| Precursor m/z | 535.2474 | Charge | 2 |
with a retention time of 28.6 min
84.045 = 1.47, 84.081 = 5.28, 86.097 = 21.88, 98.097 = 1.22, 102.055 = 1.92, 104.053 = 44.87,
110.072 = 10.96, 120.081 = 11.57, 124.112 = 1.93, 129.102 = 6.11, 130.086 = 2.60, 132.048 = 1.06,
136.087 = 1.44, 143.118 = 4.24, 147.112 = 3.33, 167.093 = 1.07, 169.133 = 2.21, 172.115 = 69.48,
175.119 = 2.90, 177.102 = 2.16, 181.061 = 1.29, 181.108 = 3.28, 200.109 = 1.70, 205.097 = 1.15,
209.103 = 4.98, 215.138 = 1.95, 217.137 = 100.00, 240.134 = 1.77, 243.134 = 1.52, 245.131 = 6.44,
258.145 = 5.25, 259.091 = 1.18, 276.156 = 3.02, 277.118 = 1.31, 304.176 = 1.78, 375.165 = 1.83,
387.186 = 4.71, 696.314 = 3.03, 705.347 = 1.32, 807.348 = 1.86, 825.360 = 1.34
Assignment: MIESGFEEK (very strong)
Chemical formula: C46H72N10O17S | Error: +0.5 ppm | Cleavages seen: 4 of 8 | Protein's organism: Priestia megaterium | Observed mass: 1068.480 Da | Order taken from the database: M1-I2, S4-E7
Peak labels:
84.045 = 1.47 = imm E-18, 84.081 = 5.28 = imm K-17, 86.097 = 21.88 = imm L/I, 98.097 = 1.22 = ?, 102.055 = 1.92 = imm E, 104.053 = 44.87 = imm M,
110.072 = 10.96 = ?, 120.081 = 11.57 = imm F, 124.112 = 1.93 = ?, 129.102 = 6.11 = y1-18, 130.086 = 2.60 = y1-17, 132.048 = 1.06 = ?,
136.087 = 1.44 = ?, 143.118 = 4.24 = ?, 147.112 = 3.33 = y1, 167.093 = 1.07 = ?, 169.133 = 2.21 = ?, 172.115 = 69.48 = ?,
175.119 = 2.90 = ?, 177.102 = 2.16 = int(GF-28), 181.061 = 1.29 = ?, 181.108 = 3.28 = ?, 200.109 = 1.70 = ?, 205.097 = 1.15 = int(GF),
209.103 = 4.98 = ?, 215.138 = 1.95 = int(IE-28), 217.137 = 100.00 = a2, 240.134 = 1.77 = ?, 243.134 = 1.52 = int(IE), 245.131 = 6.44 = b2,
258.145 = 5.25 = y2-18, 259.091 = 1.18 = int(EE), 276.156 = 3.02 = y2, 277.118 = 1.31 = int(FE), 304.176 = 1.78 = ?, 375.165 = 1.83 = ?,
387.186 = 4.71 = y3-18, 696.314 = 3.03 = y6, 705.347 = 1.32 = ?, 807.348 = 1.86 = y7-18, 825.360 = 1.34 = y7

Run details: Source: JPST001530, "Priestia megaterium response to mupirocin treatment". The sample is from Priestia megaterium NBRC 15308 = ATCC 14581. The digesting enzyme was trypsin. Note that the instrument was Q Exactive.